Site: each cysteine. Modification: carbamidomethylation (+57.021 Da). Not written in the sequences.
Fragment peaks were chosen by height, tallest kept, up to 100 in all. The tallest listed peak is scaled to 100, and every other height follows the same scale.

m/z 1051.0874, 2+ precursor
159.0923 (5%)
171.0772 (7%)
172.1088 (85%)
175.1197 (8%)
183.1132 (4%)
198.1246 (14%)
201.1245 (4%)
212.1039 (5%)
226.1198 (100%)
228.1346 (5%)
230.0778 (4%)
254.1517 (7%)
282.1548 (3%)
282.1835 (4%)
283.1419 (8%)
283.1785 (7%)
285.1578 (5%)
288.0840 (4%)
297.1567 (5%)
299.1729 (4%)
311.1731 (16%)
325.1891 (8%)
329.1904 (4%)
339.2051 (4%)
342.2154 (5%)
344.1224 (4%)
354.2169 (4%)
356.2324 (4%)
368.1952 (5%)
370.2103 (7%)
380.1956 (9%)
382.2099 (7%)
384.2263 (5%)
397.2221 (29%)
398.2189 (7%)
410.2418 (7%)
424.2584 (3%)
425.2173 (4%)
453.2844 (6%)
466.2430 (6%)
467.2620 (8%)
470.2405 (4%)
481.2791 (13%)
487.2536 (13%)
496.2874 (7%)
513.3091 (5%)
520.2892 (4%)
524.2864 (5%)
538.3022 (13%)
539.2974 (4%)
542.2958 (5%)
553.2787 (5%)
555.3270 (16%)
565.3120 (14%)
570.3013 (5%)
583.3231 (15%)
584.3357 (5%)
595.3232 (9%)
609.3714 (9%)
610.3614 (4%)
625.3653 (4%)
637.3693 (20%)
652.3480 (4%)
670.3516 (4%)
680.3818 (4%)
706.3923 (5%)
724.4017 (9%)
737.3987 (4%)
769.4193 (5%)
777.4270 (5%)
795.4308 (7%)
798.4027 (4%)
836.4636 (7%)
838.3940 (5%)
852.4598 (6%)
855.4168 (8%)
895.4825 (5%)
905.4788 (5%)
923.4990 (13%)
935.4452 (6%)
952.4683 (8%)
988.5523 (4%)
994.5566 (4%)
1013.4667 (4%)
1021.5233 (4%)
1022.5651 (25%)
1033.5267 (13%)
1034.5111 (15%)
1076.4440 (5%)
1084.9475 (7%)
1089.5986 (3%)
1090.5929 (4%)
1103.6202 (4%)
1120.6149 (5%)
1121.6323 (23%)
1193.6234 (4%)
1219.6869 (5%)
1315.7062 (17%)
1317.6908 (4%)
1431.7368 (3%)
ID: AGAGLGGVPGVGGLGVSAGAVVPQPG [probable, 90%]
Chemical formula: C92H153N27O29
Monoisotopic mass: 2100.1328 Da
Mass error: +13.1 ppm
Explained intensity: 22%
Bond coverage: 8 of 25
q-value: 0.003
Neutral mass: 2100.160 Da
Termini: one end was not made by the enzyme
Annotated peaks:
y8 724.40
b5 370.21
b8 583.32
b9 680.38
b10 737.40
b11 836.46
b15 1120.61
b16 1219.69
y3-H2O 283.14
y4-H2O 380.20
b7-H2O 466.24
b8-H2O 565.31
a3 172.11
a5 342.22
a8 555.33

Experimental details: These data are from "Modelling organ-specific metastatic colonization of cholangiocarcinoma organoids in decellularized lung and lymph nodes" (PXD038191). Sample: Homo sapiens. Sample conditions: material: decellularized lung tissue. Proteins were digested with trypsin. The peptide ions were fragmented by HCD; the mass spectrometer was Orbitrap Fusion Lumos.